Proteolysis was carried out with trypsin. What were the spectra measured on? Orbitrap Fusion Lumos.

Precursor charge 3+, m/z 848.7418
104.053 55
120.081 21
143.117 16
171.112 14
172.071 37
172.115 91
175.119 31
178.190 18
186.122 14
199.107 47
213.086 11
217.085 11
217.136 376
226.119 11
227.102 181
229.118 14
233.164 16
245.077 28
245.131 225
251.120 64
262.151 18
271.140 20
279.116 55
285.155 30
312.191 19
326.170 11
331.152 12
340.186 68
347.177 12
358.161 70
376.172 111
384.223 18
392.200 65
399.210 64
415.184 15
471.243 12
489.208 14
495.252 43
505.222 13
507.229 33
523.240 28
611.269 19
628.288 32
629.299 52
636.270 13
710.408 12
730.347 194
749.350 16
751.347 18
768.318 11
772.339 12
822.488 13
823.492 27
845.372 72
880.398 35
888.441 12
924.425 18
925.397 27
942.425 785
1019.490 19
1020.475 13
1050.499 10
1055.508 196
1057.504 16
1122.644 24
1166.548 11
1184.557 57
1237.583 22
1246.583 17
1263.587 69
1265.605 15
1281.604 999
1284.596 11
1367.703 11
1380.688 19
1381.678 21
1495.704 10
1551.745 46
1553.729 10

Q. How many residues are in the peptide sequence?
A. 22 amino acid residues.

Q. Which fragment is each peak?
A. 175.119 y1+; 262.151 y2+; 399.210 y3+; 629.299 y5+; 730.347 y6+; 845.372 y7+; 942.425 y8+; 1055.508 y9+; 1184.557 y10+; 1281.604 y11+; 1380.688 y12+; 1551.745 y14+; 245.131 b2+; 376.172 b3+; 523.240 b4+; 751.347 b6+; 880.398 b7+; 1050.499 b9+; 924.425 y8-H2O+; 925.397 y8-NH3+; 1166.548 y10-H2O+; 888.441 y16-H2O++; 358.161 b3-H2O+; 1246.583 b11-NH3+; 217.136 a2+; 143.117 int. LG-CO; 171.112 int. LG; 172.071 int. GN; 199.107 int. PE-CO; 213.086 int. PD; 227.102 int. PE; 229.118 int. LD; 245.077 int. DE; 251.120 int. MF-CO; 271.140 int. GNV; 279.116 int. MF; 285.155 int. LGN; 326.170 int. VPE; 340.186 int. PEL; 384.223 int. LGNV; 392.200 int. IMF; 415.184 int. DELG; 471.243 int. LDEL; 507.229 int. MFLD; 104.053 immonium M; 120.081 immonium F

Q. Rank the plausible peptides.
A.
* MIMFLDELGNVPELPDTTEHSR: very strong, 99%